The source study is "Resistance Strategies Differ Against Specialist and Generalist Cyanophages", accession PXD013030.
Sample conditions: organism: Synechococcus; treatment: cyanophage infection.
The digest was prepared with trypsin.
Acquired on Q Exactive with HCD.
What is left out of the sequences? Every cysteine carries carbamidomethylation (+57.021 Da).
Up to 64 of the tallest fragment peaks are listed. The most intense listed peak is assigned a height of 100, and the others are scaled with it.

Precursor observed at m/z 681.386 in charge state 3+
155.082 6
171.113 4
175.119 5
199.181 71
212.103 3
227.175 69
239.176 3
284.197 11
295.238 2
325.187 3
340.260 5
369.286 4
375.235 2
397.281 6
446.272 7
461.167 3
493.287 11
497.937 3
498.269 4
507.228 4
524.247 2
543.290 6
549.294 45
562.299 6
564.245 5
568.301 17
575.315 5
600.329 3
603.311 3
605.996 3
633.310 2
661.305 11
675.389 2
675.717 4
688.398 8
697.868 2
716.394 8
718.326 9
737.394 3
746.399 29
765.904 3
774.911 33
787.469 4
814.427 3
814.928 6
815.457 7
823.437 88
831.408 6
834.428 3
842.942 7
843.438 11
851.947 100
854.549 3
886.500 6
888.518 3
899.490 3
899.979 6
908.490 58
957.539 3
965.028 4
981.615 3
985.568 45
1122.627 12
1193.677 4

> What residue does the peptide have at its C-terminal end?
R, arginine.

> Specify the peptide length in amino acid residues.
It has 20 residues.

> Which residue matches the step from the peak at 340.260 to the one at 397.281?
Taking the difference yields 57.021, in agreement with glycine (G), residue mass 57.021.

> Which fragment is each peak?
155.082  int GP
171.113  int LG
175.119  y1
199.181  a2
212.103  int GPG
227.175  b2
284.197  int LLG
325.187  int LGPG
340.260  b3
369.286  a4
375.235  y3
397.281  b4
446.272  y4
493.287  y9²⁺
507.228  int PSNAH
524.247  int PGPSNA
568.301  y17³⁺
575.315  y5
605.996  y18³⁺
688.398  y6
697.868  y13²⁺
737.394  y14-H2O²⁺
746.399  y14²⁺
765.904  y15-H2O²⁺
774.911  y15²⁺
787.469  y7
814.427  y16-H2O²⁺
814.928  y16-NH3²⁺
823.437  y16²⁺
842.942  y17-H2O²⁺
843.438  y17-NH3²⁺
851.947  y17²⁺
888.518  y8
899.490  y18-H2O²⁺
899.979  y18-NH3²⁺
908.490  y18²⁺
965.028  y19²⁺
985.568  y9
1122.627  y10

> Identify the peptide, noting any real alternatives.
LLLGPGPSNAHPTVLEALSR (0.99)